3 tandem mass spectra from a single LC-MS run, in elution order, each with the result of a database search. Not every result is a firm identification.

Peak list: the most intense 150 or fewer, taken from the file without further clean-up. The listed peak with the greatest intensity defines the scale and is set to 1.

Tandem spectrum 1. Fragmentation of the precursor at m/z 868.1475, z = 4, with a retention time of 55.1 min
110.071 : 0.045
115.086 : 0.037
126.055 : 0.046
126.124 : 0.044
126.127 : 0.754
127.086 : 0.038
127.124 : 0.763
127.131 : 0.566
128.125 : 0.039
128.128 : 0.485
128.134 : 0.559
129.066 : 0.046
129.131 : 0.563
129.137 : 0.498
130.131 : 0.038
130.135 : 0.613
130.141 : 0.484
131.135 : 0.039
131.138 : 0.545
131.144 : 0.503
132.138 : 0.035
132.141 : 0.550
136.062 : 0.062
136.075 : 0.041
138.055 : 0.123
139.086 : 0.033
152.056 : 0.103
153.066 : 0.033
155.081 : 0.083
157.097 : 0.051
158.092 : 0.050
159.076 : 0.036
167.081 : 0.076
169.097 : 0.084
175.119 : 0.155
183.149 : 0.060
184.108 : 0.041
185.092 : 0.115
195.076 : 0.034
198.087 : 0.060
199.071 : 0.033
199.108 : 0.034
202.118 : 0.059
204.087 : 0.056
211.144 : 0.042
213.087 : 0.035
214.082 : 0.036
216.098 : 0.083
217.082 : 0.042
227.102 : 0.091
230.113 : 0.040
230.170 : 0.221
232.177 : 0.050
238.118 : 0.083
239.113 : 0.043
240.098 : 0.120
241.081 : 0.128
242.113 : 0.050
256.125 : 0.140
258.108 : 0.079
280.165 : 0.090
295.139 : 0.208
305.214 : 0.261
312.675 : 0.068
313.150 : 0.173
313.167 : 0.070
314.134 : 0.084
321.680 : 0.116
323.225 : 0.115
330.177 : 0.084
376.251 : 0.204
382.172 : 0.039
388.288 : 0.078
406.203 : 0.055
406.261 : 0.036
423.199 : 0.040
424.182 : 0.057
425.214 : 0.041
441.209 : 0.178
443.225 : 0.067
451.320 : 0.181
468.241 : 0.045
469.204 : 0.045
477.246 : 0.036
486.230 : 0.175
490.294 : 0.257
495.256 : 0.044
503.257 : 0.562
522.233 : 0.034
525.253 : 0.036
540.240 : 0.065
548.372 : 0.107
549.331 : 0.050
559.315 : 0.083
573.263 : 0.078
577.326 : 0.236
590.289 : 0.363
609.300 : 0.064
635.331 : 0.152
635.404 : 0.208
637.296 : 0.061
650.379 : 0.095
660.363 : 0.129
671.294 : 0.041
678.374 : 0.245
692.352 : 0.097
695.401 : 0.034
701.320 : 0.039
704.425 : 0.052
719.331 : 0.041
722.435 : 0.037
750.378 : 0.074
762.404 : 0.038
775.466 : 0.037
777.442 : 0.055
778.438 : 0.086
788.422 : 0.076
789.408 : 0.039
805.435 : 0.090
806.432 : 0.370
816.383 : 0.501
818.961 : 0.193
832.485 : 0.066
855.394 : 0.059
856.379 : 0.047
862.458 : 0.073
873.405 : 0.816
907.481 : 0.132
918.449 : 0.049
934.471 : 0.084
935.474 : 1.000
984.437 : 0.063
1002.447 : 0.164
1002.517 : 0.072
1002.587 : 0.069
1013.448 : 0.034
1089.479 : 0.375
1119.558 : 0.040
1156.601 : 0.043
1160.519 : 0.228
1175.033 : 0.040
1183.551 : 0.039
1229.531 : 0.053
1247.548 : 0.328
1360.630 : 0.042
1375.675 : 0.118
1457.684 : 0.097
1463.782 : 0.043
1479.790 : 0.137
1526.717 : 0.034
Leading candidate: (+304.21)-ANSTQEPSQQPASSGAS(+79.97)PLSASEGPESPGSSR [60%]; or (+304.21)-ANSTQEPSQQPAS(+79.97)SGASPLSASEGPESPGSSR [15%]; or (+304.21)-ANSTQEPSQQPASS(+79.97)GASPLSASEGPESPGSSR [15%]
Positional isomers that this scan does not fully resolve.
Peak labels for the leading candidate:
| m/z | ion |
|---|---|
| 126.124 | reporter ion |
| 126.127 | reporter ion |
| 127.086 | int. GP-CO |
| 127.124 | reporter ion |
| 127.131 | reporter ion |
| 128.125 | reporter ion |
| 128.128 | reporter ion |
| 128.134 | reporter ion |
| 129.066 | int. GA |
| 129.131 | reporter ion |
| 129.137 | reporter ion |
| 130.131 | reporter ion |
| 130.135 | reporter ion |
| 130.141 | reporter ion |
| 131.135 | reporter ion |
| 131.138 | reporter ion |
| 131.144 | reporter ion |
| 132.138 | reporter ion |
| 132.141 | reporter ion |
| 155.081 | int. GP |
| 157.097 | int. PS-CO |
| 158.092 | y1-NH3 |
| 159.076 | int. AS |
| 167.081 | int. PS-H2O |
| 169.097 | int. PA |
| 175.119 | y1 |
| 183.149 | int. PL-CO |
| 185.092 | int. PS |
| 198.087 | int. SQ-H2O |
| 199.071 | int. SE-H2O |
| 199.108 | int. EP-CO |
| 202.118 | int. TQ-CO |
| 211.144 | int. PL |
| 216.098 | int. SQ |
| 217.082 | int. SE |
| 227.102 | int. EP |
| 230.113 | int. TQ |
| 240.098 | int. QE-H2O |
| 242.113 | int. SPG |
| 258.108 | int. QE |
| 295.139 | int. PSQ-H2O |
| 305.214 | tag ion |
| 313.150 | int. PSQ |
| 314.134 | int. EPS |
| 376.251 | b1 |
| 406.203 | y4 |
| 425.214 | int. QQPA |
| 441.209 | int. PSQQ |
| 486.230 | y5-NH3 |
| 490.294 | b2 |
| 503.257 | y5 |
| 549.331 | a3 |
| 559.315 | b3-H2O |
| 573.263 | y6-NH3 |
| 577.326 | b3 |
| 590.289 | y6 |
| 609.300 | int. PSQQPA |
| 650.379 | a4 |
| 660.363 | b4-H2O |
| 678.374 | b4 |
| 701.320 | y7-H2O |
| 719.331 | y7 |
| 778.438 | a5 |
| 788.422 | b5-H2O |
| 789.408 | b5-NH3 |
| 806.432 | b5 |
| 816.383 | y8 |
| 855.394 | y9-H2O |
| 856.379 | y9-NH3 |
| 873.405 | y9 |
| 907.481 | a6 |
| 918.449 | b6-NH3 |
| 935.474 | b6 |
| 984.437 | y10-H2O |
| 1002.447 | y10 |
| 1089.479 | y11 |
| 1119.558 | b8 |
| 1160.519 | y12 |
| 1229.531 | y13-H2O |
| 1247.548 | y13 |
| 1360.630 | y14 |
| 1375.675 | b10 |
| 1457.684 | y15 |

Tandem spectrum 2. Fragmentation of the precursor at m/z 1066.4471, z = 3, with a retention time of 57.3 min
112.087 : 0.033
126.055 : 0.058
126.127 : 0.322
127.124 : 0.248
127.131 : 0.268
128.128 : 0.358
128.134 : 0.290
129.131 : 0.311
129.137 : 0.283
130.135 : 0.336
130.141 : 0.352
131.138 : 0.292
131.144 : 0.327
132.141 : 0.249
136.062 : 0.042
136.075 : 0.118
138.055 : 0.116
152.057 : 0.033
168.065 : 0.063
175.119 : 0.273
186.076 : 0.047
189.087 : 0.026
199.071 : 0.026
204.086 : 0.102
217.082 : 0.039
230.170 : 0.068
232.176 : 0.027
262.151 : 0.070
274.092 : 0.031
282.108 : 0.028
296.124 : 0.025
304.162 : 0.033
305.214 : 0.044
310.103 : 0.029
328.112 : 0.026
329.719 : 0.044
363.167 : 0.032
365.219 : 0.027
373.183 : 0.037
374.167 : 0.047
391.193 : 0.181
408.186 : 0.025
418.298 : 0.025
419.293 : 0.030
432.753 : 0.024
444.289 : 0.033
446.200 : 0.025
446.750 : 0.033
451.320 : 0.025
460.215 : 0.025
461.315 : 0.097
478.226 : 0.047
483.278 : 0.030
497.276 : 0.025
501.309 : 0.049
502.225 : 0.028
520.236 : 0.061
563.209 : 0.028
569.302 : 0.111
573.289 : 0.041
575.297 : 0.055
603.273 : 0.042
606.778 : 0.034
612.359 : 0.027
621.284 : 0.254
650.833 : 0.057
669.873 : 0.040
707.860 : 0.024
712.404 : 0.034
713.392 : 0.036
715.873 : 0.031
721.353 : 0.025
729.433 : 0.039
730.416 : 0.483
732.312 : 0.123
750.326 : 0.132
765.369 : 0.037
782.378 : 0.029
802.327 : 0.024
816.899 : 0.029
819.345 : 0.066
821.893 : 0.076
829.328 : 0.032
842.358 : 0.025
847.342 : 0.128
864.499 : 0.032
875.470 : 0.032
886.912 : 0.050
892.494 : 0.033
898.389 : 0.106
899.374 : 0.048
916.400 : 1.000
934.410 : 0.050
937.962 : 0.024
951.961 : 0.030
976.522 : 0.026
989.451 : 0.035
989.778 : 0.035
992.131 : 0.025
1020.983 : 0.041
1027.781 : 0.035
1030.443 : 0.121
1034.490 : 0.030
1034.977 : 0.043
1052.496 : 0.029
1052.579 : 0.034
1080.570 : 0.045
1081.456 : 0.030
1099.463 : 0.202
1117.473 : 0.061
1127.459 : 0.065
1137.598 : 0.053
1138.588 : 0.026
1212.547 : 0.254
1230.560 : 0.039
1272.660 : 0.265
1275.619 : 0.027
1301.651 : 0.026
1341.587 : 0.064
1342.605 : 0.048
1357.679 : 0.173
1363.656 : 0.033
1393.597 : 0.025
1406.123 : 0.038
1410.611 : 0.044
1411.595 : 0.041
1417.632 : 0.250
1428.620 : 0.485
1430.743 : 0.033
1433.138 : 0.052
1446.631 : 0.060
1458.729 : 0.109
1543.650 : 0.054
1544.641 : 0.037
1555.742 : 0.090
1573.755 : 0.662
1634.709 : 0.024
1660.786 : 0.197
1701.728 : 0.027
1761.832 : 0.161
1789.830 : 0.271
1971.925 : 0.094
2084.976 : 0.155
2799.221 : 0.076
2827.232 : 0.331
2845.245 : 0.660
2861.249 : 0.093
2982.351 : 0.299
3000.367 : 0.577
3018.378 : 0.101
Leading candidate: (+304.21)-RGPNYTSGYGTN(+0.98)S(+79.97)ELSNPS(+79.97)ETESER [90%]
Precursor mass error: -0.0 ppm
Peak labels:
| m/z | ion |
|---|---|
| 112.087 | immonium R-NH3 |
| 126.127 | reporter ion |
| 127.124 | reporter ion |
| 127.131 | reporter ion |
| 128.128 | reporter ion |
| 128.134 | reporter ion |
| 129.131 | reporter ion |
| 129.137 | reporter ion |
| 130.135 | reporter ion |
| 130.141 | reporter ion |
| 131.138 | reporter ion |
| 131.144 | reporter ion |
| 132.141 | reporter ion |
| 136.075 | immonium Y |
| 175.119 | y1 |
| 304.162 | y2 |
| 305.214 | tag ion |
| 365.219 | b4^2 |
| 373.183 | y3-H2O |
| 374.167 | y3-NH3 |
| 391.193 | y3 |
| 446.750 | b5^2 |
| 461.315 | b1 |
| 497.276 | b6^2 |
| 501.309 | b2-NH3 |
| 502.225 | y4-H2O |
| 520.236 | y4 |
| 569.302 | b8^2 |
| 603.273 | y5-H2O |
| 621.284 | y5 |
| 650.833 | b9^2 |
| 712.404 | b4-NH3 |
| 721.353 | b11-NH3^2 |
| 729.433 | b4 |
| 732.312 | y6-H2O |
| 750.326 | y6 |
| 819.345 | y7-H3PO4 |
| 821.893 | b13-H3PO4^2 |
| 864.499 | a5 |
| 875.470 | b5-NH3 |
| 892.494 | b5 |
| 916.400 | y8-H3PO4 |
| 976.522 | b6-NH3 |
| 1030.443 | y9-H3PO4 |
| 1052.579 | a7 |
| 1080.570 | b7 |
| 1117.473 | y10-H3PO4 |
| 1137.598 | b8 |
| 1230.560 | y11-H3PO4 |
| 1357.679 | b10 |
| 1430.743 | a11 |
| 1458.729 | b11 |
| 1555.742 | b12-H2O |
| 1573.755 | b12 |
| 1971.925 | b16-H3PO4 |

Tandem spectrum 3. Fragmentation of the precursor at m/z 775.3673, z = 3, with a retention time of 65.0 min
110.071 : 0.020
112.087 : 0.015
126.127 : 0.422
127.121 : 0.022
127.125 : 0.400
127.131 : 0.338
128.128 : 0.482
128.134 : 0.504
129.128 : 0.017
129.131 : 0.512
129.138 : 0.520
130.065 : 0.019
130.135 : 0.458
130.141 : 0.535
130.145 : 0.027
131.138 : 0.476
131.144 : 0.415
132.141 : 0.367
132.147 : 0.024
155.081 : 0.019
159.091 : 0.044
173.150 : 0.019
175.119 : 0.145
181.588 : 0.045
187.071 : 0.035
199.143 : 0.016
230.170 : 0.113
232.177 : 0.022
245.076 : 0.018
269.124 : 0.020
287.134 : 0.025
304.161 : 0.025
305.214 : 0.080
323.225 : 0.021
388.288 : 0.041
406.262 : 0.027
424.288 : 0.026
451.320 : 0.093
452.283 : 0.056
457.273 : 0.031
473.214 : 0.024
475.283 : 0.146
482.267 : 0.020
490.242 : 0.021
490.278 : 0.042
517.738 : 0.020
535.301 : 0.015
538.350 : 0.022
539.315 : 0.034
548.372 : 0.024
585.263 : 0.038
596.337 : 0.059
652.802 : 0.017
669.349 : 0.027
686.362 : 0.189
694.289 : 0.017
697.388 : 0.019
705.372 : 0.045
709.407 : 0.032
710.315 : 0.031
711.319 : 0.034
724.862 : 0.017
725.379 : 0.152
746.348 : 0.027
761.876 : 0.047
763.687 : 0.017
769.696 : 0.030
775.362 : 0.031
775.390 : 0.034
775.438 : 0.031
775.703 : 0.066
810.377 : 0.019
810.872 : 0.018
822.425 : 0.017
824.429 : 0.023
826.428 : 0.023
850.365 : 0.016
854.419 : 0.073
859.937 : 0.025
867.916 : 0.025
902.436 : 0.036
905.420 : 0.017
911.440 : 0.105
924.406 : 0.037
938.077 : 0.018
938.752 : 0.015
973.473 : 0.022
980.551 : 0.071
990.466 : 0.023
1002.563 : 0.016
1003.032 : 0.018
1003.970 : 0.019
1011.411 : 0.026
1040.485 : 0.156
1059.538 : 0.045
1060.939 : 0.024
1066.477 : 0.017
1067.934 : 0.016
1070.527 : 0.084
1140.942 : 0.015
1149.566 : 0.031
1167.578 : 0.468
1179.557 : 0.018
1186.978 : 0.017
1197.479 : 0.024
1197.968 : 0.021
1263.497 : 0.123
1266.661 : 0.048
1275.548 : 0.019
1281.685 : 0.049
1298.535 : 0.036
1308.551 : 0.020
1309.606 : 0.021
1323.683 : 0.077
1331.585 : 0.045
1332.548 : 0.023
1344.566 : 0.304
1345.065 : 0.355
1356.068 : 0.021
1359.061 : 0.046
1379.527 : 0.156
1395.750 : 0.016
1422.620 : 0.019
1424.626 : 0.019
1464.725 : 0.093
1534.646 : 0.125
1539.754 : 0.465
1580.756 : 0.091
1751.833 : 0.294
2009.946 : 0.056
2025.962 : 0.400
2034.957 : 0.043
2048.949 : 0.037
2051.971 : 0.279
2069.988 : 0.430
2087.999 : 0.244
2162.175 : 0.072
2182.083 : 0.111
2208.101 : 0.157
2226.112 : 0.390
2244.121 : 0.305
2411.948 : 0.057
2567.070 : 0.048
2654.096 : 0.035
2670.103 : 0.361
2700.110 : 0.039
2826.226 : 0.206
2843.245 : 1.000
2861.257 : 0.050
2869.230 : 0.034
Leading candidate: (+304.21)-TSPDS(+79.97)ERPPASEPVWER [60%]; or (+304.21)-TS(+79.97)PDSERPPASEPVWER [35%]
Positional isomers that this scan does not fully resolve.
Peak labels for the leading candidate:
| m/z | ion |
|---|---|
| 112.087 | immonium R-NH3 |
| 126.127 | reporter ion |
| 127.121 | reporter ion |
| 127.125 | reporter ion |
| 127.131 | reporter ion |
| 128.128 | reporter ion |
| 128.134 | reporter ion |
| 129.128 | reporter ion |
| 129.131 | reporter ion |
| 129.138 | reporter ion |
| 130.135 | reporter ion |
| 130.141 | reporter ion |
| 130.145 | reporter ion |
| 131.138 | reporter ion |
| 131.144 | reporter ion |
| 132.141 | reporter ion |
| 132.147 | reporter ion |
| 159.091 | immonium W |
| 175.119 | y1 |
| 287.134 | y2-NH3 |
| 304.161 | y2 |
| 305.214 | tag ion |
| 406.262 | b1 |
| 473.214 | y3-NH3 |
| 475.283 | b2-H2O |
| 490.242 | y3 |
| 686.362 | y5 |
| 705.372 | b4 |
| 746.348 | b11-H2O^2 |
| 769.696 | precursor-NH3^3 |
| 775.362 | precursor^3 |
| 775.703 | precursor^3 13C |
| 902.436 | y7 |
| 973.473 | y8 |
| 1059.538 | b7-H3PO4 |
| 1066.477 | b16-H2O^2 |
| 1070.527 | y9 |
| 1149.566 | y10-H2O |
| 1167.578 | y10 |
| 1323.683 | y11 |

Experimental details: The sample is from Mus musculus. Cell lysis in SDS/TEAB, S-trap trypsin digestion, TMTpro labelling, basic pH fractionation into 12 concatenated fractions; part analysed as total proteome, rest Fe-NTA phosphopeptide enriched; nanoLC C18 120 min gradient, Orbitrap Eclipse DDA. Experimental condition: material: chondrocytes; extract: phosphopeptide enriched (Fe-NTA); fraction: 05. Proteolysis: trypsin.